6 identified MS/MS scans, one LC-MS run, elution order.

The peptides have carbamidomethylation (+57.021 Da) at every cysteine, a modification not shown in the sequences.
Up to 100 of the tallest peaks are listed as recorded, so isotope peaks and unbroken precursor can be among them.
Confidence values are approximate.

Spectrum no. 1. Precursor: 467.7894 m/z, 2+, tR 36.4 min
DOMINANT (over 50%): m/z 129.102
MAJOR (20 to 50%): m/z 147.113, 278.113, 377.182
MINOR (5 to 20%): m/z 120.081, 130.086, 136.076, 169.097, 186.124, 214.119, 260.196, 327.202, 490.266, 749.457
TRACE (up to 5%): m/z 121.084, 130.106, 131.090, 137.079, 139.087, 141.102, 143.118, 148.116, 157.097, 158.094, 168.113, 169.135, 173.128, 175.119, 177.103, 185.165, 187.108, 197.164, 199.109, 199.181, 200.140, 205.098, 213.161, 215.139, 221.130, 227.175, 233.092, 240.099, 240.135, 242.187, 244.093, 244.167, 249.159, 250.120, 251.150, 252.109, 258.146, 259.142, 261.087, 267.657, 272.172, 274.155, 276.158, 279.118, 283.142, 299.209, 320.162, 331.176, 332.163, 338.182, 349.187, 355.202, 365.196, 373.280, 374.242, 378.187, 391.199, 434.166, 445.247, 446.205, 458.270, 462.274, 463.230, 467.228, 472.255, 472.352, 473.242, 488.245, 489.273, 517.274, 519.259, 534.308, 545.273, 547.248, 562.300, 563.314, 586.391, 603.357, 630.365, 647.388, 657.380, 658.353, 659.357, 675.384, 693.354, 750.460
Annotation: y(1) +K (147.113), y(2) +I (260.196), y(3) +L (373.280), y(4) +V (472.352), y(5) +N (586.391), y(6) +Y (749.457), b(2) +GK (186.124), b(3) +Y (349.187), b(4) +N (463.230), b(5) +V (562.300), b(6) +L (675.384), y(1)-18 (129.102), y(1)-17 (130.086), y(2)-18 (242.187), b(2)-18 (168.113), b(2)-17 (169.097), b(3)-18 (331.176), b(3)-17 (332.163), b(4)-17 (446.205), b(5)-17 (545.273), b(6)-17 (658.353), a(6) (647.388), internal NVL (327.202), internal YNV (377.182), internal YNVL (490.266), imm(Y) (136.076), y(1)-18+i (130.106), y(1)-17+i (131.090), imm(Y)+i (137.079), y(1)+i (148.116), internal YNV+i (378.187), y(6)+i (750.460)
Top hit: GKYNVLIK
Probability correct: 99%
Next best: none
Protein: BNR domain protein (TDE_2709, Q73J67); Position in protein: 49-56; Organism: Treponema denticola; Residues the ladder does not order: G1-K2

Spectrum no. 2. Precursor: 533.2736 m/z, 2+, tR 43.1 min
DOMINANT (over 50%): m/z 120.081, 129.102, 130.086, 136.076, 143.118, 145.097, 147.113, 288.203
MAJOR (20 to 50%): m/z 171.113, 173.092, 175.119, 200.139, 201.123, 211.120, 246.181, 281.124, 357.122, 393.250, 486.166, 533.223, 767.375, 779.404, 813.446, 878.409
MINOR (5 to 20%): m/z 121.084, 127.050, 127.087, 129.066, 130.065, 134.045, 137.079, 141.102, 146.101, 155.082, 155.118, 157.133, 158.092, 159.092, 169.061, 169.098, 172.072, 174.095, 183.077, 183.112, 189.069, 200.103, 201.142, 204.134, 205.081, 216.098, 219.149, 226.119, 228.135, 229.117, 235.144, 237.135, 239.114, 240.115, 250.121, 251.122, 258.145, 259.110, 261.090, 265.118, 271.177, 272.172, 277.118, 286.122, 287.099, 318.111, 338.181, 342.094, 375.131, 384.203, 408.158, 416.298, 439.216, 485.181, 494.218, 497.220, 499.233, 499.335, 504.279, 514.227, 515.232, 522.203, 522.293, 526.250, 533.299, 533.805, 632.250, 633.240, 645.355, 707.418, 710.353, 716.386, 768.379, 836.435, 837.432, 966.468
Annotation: y(1) +K (147.113), y(2) +V (246.181), y(3) +F (393.250), y(4) +E (522.293), y(6) +GM (710.353), y(7) +G (767.375), y(9) +AQ (966.468), b(2) +VA (171.113), y(1)-18 (129.102), y(1)-17 (130.086), y(4)-18 (504.279), y(8)-17 (878.409), y(8)-18^2 (439.216), b(4)-18 (338.181), a(2) (143.118), a(3) (271.177), internal GME (318.111), internal GGME (375.131), internal MEF (408.158), imm(F) (120.081), imm(F)+i (121.084), y(7)+i (768.379)
Top hit: VAQGGMEFVK
Probability correct: 99%
Next best: none
Protein: RNA methyltransferase, TrmH family (TDE_2713, Q73J63); Position in protein: 147-156; Organism: Treponema denticola; Residues the ladder does not order: G5-M6

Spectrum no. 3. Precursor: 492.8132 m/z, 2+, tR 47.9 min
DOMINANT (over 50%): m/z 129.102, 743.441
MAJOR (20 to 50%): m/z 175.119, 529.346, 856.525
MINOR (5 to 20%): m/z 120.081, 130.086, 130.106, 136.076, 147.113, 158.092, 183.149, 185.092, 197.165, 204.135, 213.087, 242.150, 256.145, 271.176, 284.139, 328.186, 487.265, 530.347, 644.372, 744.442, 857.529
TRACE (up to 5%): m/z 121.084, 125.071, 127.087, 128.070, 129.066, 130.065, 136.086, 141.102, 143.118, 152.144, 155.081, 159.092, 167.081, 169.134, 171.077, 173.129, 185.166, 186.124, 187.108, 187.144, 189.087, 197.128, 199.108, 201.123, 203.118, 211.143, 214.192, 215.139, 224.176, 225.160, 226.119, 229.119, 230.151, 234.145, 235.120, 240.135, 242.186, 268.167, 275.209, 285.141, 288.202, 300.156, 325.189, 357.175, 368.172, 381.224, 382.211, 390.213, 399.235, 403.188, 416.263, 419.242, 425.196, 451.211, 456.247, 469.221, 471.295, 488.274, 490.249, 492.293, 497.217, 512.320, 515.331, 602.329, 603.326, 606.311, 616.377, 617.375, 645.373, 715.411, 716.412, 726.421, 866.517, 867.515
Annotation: y(1) +R (175.119), y(2) +L (288.202), y(3) +Q (416.263), y(4) +I (529.346), y(5) +D (644.372), y(6) +V (743.441), y(7) +I (856.525), b(2) +KI (242.186), y(1)-17 (158.092), y(2)-17 (271.176), y(3)-17 (399.235), y(4)-17 (512.320), y(6)-17 (726.421), b(2)-18 (224.176), b(2)-17 (225.160), a(2) (214.192), internal IVD (328.186), internal DIQ (357.175), internal VDIQ (456.247), y(4)+i (530.347), y(5)+i (645.373), y(6)+i (744.442), y(7)+i (857.529)
Top hit: KIVDIQLR
Probability correct: 99%
Next best: none
Protein: Chaperone protein ClpB (clpB, Q73K92); Position in protein: 774-781; Organism: Treponema denticola; Residues the ladder does not order: none

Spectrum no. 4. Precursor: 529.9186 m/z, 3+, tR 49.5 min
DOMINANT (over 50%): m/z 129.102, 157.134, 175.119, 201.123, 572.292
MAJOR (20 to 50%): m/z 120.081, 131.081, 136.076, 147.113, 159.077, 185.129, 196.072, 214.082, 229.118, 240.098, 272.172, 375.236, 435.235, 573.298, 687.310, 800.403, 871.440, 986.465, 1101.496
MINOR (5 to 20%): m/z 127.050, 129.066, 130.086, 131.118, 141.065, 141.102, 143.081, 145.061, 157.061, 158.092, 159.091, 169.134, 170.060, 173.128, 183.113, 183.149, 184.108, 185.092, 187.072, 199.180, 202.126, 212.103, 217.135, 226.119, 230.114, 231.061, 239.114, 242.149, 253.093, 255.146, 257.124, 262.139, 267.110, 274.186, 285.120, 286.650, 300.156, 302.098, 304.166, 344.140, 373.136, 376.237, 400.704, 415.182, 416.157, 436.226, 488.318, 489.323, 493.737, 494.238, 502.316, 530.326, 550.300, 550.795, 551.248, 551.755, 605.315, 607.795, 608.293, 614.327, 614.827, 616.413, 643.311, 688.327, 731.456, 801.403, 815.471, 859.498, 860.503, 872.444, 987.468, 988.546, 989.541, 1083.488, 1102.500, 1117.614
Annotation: y(1) +R (175.119), y(2) +P (272.172), y(3) +Y (435.235), y(4) +H (572.292), y(4)^2 (286.650), y(5) +D (687.310), y(6) +I (800.403), y(6)^2 (400.704), y(7) +A (871.440), y(7)^2 (436.226), y(8) +D (986.465), y(8)^2 (493.737), y(9) +D (1101.496), y(9)^2 (551.248), y(10)^2 +I (607.795), y(11)^2 +A (643.311), b(2) +GS (145.061), y(1)-17 (158.092), y(2)-17 (255.146), y(9)-18 (1083.488), b(2)-18 (127.050), b(3)-18 (214.082), b(4)-18 (285.120), internal SAA-18 (212.103), internal SAA (230.114), internal AID (300.156), internal DDA (302.098), internal AIDD (415.182), internal DHY (416.157), imm(Y) (136.076), y(8)^2+i (494.238), y(9)^2+i (551.755), y(4)+i (573.298), y(10)^2+i (608.293), y(6)+i (801.403), y(7)+i (872.444), y(8)+i (987.468), y(9)+i (1102.500)
Top hit: GSSAAIDDAIDHYPR
Probability correct: 99%
Next best: none
Protein: Flagellum-specific ATP synthase (fliI, Q73ND7); Position in protein: 395-409; Organism: Treponema denticola; Residues the ladder does not order: G1-S2, S3-A4
Further peaks fit a co-eluting peptide: IDIQQEENKITVR/3 at m/z 529.29, with b(2) (229.118), y(2) (274.186), y(3) (375.236), y(4) (488.318), y(5) (616.413), y(7) (859.498), y(8) (988.546)

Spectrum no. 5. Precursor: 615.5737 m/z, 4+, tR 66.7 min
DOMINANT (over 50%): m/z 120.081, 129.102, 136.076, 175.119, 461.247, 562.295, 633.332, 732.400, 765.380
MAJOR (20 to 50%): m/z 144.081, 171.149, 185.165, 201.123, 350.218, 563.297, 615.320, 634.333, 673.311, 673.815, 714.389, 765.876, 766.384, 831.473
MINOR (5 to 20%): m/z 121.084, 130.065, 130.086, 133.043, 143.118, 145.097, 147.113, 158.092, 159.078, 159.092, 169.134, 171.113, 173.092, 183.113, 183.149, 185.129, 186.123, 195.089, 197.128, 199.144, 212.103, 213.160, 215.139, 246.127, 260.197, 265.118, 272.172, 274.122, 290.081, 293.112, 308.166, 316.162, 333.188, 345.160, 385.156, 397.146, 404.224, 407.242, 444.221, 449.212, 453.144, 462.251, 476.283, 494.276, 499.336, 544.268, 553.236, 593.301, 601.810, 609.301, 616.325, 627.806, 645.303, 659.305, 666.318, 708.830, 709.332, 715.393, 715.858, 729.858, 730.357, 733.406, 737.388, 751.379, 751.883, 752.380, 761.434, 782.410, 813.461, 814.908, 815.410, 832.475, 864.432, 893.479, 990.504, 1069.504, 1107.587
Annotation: y(1) +R (175.119), y(3) +SA (333.188), y(4) +A (404.224), y(5) +G (461.247), y(6) +T (562.295), y(7) +A (633.332), y(8) +V (732.400), y(9) +V (831.473), b(2) +IV (213.160), b(3) +H (350.218), b(4) +G (407.242), b(5) +S (494.276), b(6) +D (609.301), b(7) +G (666.318), b(8) +V (765.380), b(9) +K (893.479), b(11)^2 +YE (593.301), b(12)^2 +C (673.311), b(12)^3 (449.212), b(13)^2 +L (729.858), b(15)^2 +AV (814.908), b(16)^2 +V (864.432), y(1)-17 (158.092), y(3)-17 (316.162), y(5)-17 (444.221), y(7)-18^2 (308.166), y(8)-18 (714.389), y(9)-18 (813.461), a(2) (185.165), internal AV-28 (143.118), internal AT-28 (145.097), internal TG (159.078), internal AV (171.113), internal VV-28 (171.149), internal AT (173.092), internal LA (185.129), internal HG (195.089), internal VV (199.144), internal CL-28 (246.127), internal YE-28 (265.118), internal CL (274.122), internal EC (290.081), internal YE (293.112), internal CLA (345.160), internal HGSD (397.146), internal YEC (453.144), imm(C(cam)) (133.043), imm(Y) (136.076), y(5)+i (462.251), y(6)+i (563.297), y(7)+i (634.333), b(12)^2+i (673.815), y(8)-18+i (715.393), b(13)^2+i (730.357), y(8)+i (733.406), b(8)+i (766.384), b(15)^2+i (815.410), y(9)+i (832.475)
Top hit: IVHGSDGVKYECLAVVVATGASAR
Probability correct: 99%
Next best: none
Protein: Thioredoxin reductase (trxB, Q73PQ4); Position in protein: 96-119; Organism: Treponema denticola; Residues the ladder does not order: I1-V2, Y10-E11, A14-V15, S22-A23

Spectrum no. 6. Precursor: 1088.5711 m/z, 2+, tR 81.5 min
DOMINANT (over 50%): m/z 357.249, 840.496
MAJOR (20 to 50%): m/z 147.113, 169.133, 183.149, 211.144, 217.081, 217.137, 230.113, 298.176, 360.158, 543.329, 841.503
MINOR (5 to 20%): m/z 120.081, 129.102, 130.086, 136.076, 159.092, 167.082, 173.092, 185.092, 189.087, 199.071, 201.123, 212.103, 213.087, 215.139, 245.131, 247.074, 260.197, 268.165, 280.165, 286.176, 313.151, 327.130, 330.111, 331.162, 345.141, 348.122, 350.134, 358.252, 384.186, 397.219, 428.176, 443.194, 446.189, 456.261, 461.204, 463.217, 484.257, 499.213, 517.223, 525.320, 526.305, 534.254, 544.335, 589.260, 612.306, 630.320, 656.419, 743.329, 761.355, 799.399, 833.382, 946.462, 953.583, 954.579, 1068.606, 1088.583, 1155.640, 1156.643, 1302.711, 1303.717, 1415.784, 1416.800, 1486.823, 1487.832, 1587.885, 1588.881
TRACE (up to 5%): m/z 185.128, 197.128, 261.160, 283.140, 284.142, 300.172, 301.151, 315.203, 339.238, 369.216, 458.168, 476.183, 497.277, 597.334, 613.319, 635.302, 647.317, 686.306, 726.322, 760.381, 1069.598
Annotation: y(1) +K (147.113), y(2) +I (260.197), y(3) +P (357.249), y(4) +W (543.329), y(5) +L (656.419), y(7) +PS (840.496), y(8) +I (953.583), y(9) +D (1068.606), y(10) +S (1155.640), y(11) +F (1302.711), y(12) +L (1415.784), y(13) +A (1486.823), y(14) +T (1587.885), b(2) +LM (245.131), b(3) +D (360.158), b(4) +T (461.204), b(5) +Q (589.260), b(7) +TA (761.355), y(1)-18 (129.102), y(1)-17 (130.086), y(3)-18 (339.238), y(4)-18 (525.320), y(4)-17 (526.305), b(4)-18 (443.194), b(7)-18 (743.329), a(2) (217.137), internal PS-18 (167.082), internal TA (173.092), internal IP-28 (183.149), internal PS (185.092), internal AL (185.128), internal DT-28 (189.087), internal DT-18 (199.071), internal SL (201.123), internal IP (211.144), internal TQ-18 (212.103), internal DT (217.081), internal TQ (230.113), internal MD (247.074), internal LF (261.160), internal TAL-18 (268.165), internal IPS-18 (280.165), internal QTA-18 (283.140), internal TAL (286.176), internal IPS (298.176), internal LW (300.172), internal QTA (301.151), internal TQT-18 (313.151), internal DTQ-18 (327.130), internal MDT-18 (330.111), internal TQT (331.162), internal DTQ (345.141), internal MDT (348.122), internal FSD (350.134), internal DTQT (446.189), internal LFSD (463.217), internal MDTQ (476.183), internal PSLW (484.257), imm(F) (120.081), imm(W) (159.092), y(3)+i (358.252), y(4)+i (544.335), y(7)+i (841.503), y(8)+i (954.579), y(10)+i (1156.643), y(11)+i (1303.717), y(13)+i (1487.832), y(14)+i (1588.881)
Top hit: LMDTQTALFSDIPSLWPIK
Probability correct: 99%
Next best: none
Protein: M23/M37 peptidase domain protein (TDE_0110, Q73RH8); Position in protein: 194-212; Organism: Treponema denticola; Residues the ladder does not order: L1-M2, P13-S14

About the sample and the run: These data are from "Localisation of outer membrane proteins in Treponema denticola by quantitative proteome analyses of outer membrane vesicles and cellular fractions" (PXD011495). The sample was sourced from Treponema denticola ATCC 35405. Conditions of this sample: strain: ATCC 35405. Proteins were digested with trypsin. Tandem mass spectra were obtained on Q Exactive.